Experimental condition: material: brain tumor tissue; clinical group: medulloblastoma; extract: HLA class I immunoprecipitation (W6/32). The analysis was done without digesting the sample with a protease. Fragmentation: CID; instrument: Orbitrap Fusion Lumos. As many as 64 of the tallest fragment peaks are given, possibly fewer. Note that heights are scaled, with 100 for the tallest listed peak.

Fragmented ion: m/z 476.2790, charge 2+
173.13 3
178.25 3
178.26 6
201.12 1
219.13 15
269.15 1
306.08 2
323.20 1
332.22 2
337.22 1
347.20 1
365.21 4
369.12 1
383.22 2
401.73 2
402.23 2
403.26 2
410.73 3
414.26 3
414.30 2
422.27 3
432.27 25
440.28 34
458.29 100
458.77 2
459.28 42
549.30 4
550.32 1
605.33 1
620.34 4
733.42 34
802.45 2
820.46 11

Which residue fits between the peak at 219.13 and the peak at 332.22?
Observed difference: 113.09. Matching residue: leucine or isoleucine (L/I). Residue mass: 113.08.

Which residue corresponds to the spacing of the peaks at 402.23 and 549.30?
The observed gap, 147.07, agrees with the residue mass of phenylalanine (F), 147.07.

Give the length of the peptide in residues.
9 residues in total.

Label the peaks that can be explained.
219.13: y2 +SI, 332.22: y3 +I, 403.26: y4 +A, 550.32: y5 +F, 402.23: b4, 549.30: b5 +F, 620.34: b6 +A, 733.42: b7 +I, 820.46: b8 +S, 410.73: b8^2, 201.12: y2-H2O, 802.45: b8-H2O, 401.73: b8-H2O^2

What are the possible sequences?
KTATFAISI, firm